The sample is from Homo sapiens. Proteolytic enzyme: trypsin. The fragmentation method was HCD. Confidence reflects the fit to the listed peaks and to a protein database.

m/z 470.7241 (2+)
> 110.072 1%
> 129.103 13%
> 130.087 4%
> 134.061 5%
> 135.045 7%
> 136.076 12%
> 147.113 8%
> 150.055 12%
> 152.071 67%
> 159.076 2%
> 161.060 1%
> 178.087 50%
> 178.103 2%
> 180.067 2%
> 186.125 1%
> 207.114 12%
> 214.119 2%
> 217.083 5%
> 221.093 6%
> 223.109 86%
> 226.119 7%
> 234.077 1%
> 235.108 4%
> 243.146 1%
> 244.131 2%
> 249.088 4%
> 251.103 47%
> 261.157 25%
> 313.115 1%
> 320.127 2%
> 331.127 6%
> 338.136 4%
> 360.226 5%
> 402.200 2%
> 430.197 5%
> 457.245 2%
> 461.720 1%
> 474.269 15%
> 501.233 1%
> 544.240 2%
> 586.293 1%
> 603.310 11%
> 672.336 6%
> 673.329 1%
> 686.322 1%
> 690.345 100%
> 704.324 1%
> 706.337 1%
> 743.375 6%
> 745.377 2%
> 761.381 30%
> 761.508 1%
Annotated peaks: 147.11 is y1 +K | 261.16 is y2 +N | 360.23 is y3 +V | 474.27 is y4 +N | 603.31 is y5 +E | 690.35 is y6 +S | 761.38 is y7 +A | 129.10 is y1-H2O | 130.09 is y1-NH3 | 243.15 is y2-H2O | 244.13 is y2-NH3 | 457.25 is y4-NH3 | 672.34 is y6-H2O | 743.38 is y7-H2O | 461.72 is parent-H2O++ | 313.12 is internal-SEN-H2O | 331.13 is internal-SEN | 430.20 is internal-SENV | 110.07 is H immonium
Peptide call: [+42.0106]-HASENVNK
Match confidence: strong, 90%
Modified residues: acetylation on the N-terminus | Chemical formula: C38H61N13O15 | Calculated monoisotopic mass: 939.4410 Da | Precursor mass error: -7.8 ppm | Cleavages seen: 7 of 7 | Protein match: Putative Ras-related protein Rab-1C (RAB1C, Q92928) | Measured neutral mass: 939.434 Da | Order not shown by the fragments: none